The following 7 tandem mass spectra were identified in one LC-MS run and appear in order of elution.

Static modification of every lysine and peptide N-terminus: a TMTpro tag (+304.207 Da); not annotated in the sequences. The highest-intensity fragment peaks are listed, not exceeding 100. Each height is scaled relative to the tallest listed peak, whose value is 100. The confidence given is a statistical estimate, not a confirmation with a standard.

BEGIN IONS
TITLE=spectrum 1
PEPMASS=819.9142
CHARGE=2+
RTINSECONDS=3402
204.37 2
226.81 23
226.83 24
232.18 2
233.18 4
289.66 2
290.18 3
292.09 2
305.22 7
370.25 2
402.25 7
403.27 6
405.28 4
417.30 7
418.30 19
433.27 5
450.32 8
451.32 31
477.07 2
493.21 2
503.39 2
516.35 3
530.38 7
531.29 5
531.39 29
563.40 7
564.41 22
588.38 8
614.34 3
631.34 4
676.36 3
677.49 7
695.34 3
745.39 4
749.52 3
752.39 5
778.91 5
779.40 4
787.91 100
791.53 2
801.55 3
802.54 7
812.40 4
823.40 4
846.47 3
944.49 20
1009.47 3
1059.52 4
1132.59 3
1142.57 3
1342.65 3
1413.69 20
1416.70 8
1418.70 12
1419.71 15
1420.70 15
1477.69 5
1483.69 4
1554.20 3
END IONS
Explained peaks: 402.25 is y3, 531.29 is y4, 944.49 is y7, 1059.52 is y8, 433.27 is b1, 695.34 is b3, 823.40 is b4, 1009.47 is b5, 631.34 is b3-CH4SO, 405.28 is a1, 787.91 is precursor-CH4SO(2+), 305.22 is intact tag
Top hit: QM(ox)DQWVELNR
Match confidence: 0.90

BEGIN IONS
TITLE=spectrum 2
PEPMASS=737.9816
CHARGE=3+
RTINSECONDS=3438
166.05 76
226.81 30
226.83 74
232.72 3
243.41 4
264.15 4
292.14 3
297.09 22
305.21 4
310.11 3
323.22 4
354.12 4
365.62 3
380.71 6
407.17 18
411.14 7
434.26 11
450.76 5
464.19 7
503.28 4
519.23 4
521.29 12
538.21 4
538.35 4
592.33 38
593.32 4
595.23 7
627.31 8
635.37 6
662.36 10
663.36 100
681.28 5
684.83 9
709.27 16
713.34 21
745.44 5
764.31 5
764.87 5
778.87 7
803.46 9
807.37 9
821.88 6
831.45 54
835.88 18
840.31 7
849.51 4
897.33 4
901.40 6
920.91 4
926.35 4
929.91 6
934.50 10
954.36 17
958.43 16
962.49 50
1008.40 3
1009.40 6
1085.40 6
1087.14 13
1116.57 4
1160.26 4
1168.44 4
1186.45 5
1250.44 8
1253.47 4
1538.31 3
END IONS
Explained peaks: 166.05 is y1, 297.09 is y2, 354.12 is y3, 411.14 is y4, 1250.44 is y13, 434.26 is b1, 521.29 is b2, 592.33 is b3, 663.36 is b4, 831.45 is b6, 962.49 is b7, 1116.57 is b9, 627.31 is b10(2+), 684.83 is b11(2+), 713.34 is b12(2+), 778.87 is b13(2+), 807.37 is b14(2+), 835.88 is b15(2+), 901.40 is b16(2+), 929.91 is b17(2+), 958.43 is b18(2+), 1186.45 is y13-CH4SO, 503.28 is b2-H2O, 920.91 is b17-H2O(2+), 635.37 is a4, 803.46 is a6, 934.50 is a7, 292.14 is PGH internal, 310.11 is GHD internal, 407.17 is PGHD internal, 464.19 is PGHDG internal, 595.23 is PGHDGM internal, 305.21 is intact tag
Top hit: ESAAPAMPGHDGMGGMGGMM(ox)
Match confidence: 0.98

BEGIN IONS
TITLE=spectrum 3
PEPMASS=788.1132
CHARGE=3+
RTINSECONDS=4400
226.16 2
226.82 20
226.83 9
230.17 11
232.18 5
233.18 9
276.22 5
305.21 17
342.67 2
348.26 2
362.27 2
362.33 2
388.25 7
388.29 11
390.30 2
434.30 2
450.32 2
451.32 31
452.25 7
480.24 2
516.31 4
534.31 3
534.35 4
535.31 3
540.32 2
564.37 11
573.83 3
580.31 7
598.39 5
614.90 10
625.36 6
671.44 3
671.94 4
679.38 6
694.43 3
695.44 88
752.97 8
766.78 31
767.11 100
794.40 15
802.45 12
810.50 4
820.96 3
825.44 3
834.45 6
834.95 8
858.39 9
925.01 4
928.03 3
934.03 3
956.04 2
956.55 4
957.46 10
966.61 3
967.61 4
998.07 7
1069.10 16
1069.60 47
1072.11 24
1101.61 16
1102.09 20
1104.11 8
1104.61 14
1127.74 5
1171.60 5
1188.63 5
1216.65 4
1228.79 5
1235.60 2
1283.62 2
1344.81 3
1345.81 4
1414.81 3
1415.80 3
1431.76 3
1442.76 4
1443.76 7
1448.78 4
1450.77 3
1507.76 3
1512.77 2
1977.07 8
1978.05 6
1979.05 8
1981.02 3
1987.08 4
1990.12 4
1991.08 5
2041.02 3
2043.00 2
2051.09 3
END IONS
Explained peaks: 451.32 is y1, 226.16 is y1(2+), 598.39 is y2, 695.44 is y3, 1127.74 is y4, 564.37 is y4(2+), 1228.79 is y5, 614.90 is y5(2+), 671.44 is y6(2+), 752.97 is y7(2+), 956.04 is y11(2+), 452.25 is b1, 580.31 is b3, 858.39 is b5, 834.45 is b9(2+), 516.31 is b3-CH4SO, 679.38 is b4-CH4SO, 794.40 is b5-CH4SO, 957.46 is b6-CH4SO, 1171.60 is b8-CH4SO, 825.44 is b9-H2O(2+), 766.78 is precursor-CH4SO(3+), 305.21 is intact tag, 671.94 is y6(2+)+i, 834.95 is b9(2+)+i, 956.55 is y11(2+)+i
Top hit: M(ox)GAYDYLTKPFK
Match confidence: 0.99

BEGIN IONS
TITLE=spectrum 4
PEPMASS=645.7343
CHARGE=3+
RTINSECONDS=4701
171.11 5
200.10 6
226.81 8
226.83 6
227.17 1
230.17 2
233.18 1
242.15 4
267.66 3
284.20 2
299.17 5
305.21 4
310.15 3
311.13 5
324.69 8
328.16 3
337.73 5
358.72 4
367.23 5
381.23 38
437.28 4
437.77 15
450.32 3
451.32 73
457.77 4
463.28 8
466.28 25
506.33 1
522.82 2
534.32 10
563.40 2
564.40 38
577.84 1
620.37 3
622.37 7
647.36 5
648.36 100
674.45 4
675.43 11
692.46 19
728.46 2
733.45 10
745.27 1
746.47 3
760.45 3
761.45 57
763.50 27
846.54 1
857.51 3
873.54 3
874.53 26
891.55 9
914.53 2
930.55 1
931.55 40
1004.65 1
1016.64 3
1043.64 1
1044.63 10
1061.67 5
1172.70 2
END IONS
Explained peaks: 451.32 is y1, 564.40 is y2, 692.46 is y3, 763.50 is y4, 891.55 is y5, 1004.65 is y6, 1061.67 is y7, 463.28 is b2, 534.32 is b3, 648.36 is b4, 761.45 is b5, 874.53 is b6, 931.55 is b7, 1044.63 is b8, 1172.70 is b9, 674.45 is y3-H2O, 675.43 is y3-NH3, 746.47 is y4-NH3, 437.77 is y5-NH3(2+), 522.82 is y7-NH3(2+), 857.51 is b6-NH3, 914.53 is b7-NH3, 506.33 is a3, 620.37 is a4, 733.45 is a5, 846.54 is a6, 1016.64 is a8, 171.11 is LG internal, 200.10 is QA internal, 227.17 is IL internal, 242.15 is LQ internal, 284.20 is ILG internal, 299.17 is ANI internal, 328.16 is QAQ internal, 305.21 is intact tag
Top hit: SAANILGLQAQIK
Match confidence: 0.99

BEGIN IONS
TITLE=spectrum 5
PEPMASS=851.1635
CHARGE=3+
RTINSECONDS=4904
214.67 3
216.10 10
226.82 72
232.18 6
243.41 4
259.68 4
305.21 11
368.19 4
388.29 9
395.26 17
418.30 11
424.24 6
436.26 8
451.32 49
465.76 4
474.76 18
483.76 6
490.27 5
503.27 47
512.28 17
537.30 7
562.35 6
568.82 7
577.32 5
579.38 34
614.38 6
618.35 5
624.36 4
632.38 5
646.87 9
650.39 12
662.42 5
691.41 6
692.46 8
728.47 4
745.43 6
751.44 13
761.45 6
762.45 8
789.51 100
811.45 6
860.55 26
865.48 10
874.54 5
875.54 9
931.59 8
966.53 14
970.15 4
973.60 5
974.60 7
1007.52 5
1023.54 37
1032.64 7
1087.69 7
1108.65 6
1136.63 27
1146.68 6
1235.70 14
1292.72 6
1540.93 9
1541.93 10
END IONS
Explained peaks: 451.32 is y1, 579.38 is y2, 692.46 is y3, 789.51 is y4, 395.26 is y4(2+), 860.55 is y5, 931.59 is y6, 1032.64 is y7, 1146.68 is y8, 436.26 is b1, 537.30 is b2, 650.39 is b3, 751.44 is b4, 865.48 is b5, 966.53 is b6, 1023.54 is b7, 1136.63 is b8, 1235.70 is b9, 1292.72 is b10, 562.35 is y2-NH3, 632.38 is b3-H2O, 216.10 is TN internal, 305.21 is intact tag
Top hit: MTITNTGLVGINTAAPLQK
Match confidence: 0.99
Apparently also in the isolation window: SANIALVLYK, 2+, precursor 850.53. Ions: 577.32 is b3, 614.38 is y2, 761.45 is b5, 874.54 is b6, 973.60 is b7

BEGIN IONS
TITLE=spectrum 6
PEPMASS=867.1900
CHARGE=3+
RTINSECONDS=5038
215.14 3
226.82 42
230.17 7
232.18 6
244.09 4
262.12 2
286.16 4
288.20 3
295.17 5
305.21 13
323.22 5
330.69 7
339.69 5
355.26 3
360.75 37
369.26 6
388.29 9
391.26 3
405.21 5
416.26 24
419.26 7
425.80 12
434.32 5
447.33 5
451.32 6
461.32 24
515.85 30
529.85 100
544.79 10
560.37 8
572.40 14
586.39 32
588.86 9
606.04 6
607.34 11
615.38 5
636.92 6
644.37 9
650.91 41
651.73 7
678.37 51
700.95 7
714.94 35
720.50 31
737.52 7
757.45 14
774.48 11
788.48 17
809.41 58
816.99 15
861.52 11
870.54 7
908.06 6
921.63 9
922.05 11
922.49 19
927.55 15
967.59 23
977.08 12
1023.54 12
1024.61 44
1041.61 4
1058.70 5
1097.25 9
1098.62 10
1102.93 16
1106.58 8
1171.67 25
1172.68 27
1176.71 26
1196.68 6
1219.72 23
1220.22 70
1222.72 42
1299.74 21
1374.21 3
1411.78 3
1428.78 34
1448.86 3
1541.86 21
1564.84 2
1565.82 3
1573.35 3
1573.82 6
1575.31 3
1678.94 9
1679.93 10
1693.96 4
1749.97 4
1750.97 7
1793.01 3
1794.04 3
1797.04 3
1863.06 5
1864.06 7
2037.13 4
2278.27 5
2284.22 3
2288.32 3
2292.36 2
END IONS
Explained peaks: 416.26 is y4, 644.37 is y6, 757.45 is y7, 870.54 is y8, 967.59 is y9, 1024.61 is y10, 1171.67 is y11, 1299.74 is y12, 1428.78 is y13, 1541.86 is y14, 1678.94 is y15, 1749.97 is y16, 1863.06 is y17, 737.52 is b1, 369.26 is b1(2+), 425.80 is b2(2+), 921.63 is b3, 461.32 is b3(2+), 1058.70 is b4, 529.85 is b4(2+), 586.39 is b5(2+), 650.91 is b6(2+), 714.94 is b7(2+), 788.48 is b8(2+), 816.99 is b9(2+), 922.05 is b11(2+), 861.52 is precursor-NH3(3+), 305.21 is intact tag, 1172.68 is y11+i, 1679.93 is y15+i, 1750.97 is y16+i, 1864.06 is y17+i
Top hit: KLAHIEQFGPILVEGLAR
Match confidence: 0.99
Apparently also in the isolation window: NSTAMLTTFNEVNMKPIMDLRK, 4+, precursor 867.48. Ions: 451.32 is y1, 607.34 is b3, 678.37 is b4, 720.50 is y3, 809.41 is b5, 1023.54 is b7, 1176.71 is y7

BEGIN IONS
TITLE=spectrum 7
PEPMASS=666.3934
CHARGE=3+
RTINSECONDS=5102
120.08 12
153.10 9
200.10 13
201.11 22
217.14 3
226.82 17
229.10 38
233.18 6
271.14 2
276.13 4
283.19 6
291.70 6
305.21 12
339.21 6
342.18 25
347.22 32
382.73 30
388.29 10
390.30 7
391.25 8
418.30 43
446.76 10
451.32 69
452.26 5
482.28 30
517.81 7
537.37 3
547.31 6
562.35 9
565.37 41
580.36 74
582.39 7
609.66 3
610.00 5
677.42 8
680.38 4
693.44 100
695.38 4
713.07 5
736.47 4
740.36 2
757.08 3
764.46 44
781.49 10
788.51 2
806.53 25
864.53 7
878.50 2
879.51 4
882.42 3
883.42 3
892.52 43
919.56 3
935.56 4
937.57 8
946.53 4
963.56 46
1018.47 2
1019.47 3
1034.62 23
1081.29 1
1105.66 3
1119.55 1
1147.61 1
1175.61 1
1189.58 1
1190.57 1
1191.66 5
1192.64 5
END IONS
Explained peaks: 451.32 is y1, 580.36 is y2, 806.53 is y4, 937.57 is y5, 1034.62 is y6, 517.81 is y6(2+), 1105.66 is y7, 418.30 is b1, 565.37 is b2, 764.46 is b4, 892.52 is b5, 963.56 is b6, 1191.66 is b8, 562.35 is y2-H2O, 788.51 is y4-H2O, 919.56 is y5-H2O, 946.53 is b6-NH3, 390.30 is a1, 537.37 is a2, 736.47 is a4, 864.53 is a5, 935.56 is a6, 200.10 is QA internal, 201.11 is PM-CO internal, 229.10 is PM internal, 271.14 is AQA internal, 276.13 is FQ internal, 342.18 is PMI internal, 120.08 is imm. F, 305.21 is intact tag
Top hit: LFQAQAPMILEK
Match confidence: 0.99

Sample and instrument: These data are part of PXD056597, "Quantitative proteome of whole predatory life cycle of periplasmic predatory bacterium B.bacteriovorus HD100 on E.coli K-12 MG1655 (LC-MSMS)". Sampled organism(s): Bdellovibrio bacteriovorus HD100. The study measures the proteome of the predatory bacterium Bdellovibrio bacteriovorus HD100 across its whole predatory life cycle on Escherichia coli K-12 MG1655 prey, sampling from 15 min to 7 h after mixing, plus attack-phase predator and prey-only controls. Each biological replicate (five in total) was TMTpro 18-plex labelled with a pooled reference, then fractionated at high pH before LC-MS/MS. The digesting enzyme was trypsin. The instrument used was Orbitrap Fusion Lumos.